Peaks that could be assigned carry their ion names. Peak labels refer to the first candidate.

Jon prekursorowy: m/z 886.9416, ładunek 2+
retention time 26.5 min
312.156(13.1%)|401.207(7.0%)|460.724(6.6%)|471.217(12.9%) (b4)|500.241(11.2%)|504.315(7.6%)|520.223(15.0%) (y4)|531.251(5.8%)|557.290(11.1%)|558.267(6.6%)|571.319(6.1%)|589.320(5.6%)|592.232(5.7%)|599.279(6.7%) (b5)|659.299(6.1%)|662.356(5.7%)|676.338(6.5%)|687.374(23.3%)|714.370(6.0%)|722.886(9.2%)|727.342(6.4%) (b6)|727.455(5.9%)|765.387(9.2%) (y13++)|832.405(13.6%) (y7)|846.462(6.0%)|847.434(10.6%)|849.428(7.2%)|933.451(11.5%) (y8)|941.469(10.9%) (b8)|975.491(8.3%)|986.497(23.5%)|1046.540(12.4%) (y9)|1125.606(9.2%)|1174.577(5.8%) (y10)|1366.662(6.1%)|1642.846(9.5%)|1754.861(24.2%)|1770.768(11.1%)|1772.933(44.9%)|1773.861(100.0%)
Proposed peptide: ENNIQQLTQAIEDEK (prob. 0.99)
Mods: none
Formula: C73H121N21O30
Theoretical neutral mass: 1771.8588 Da
Share of listed intensity explained: 20%
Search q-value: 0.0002

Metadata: Protease for the digest: trypsin. Acquisition instrument: timsTOF Pro.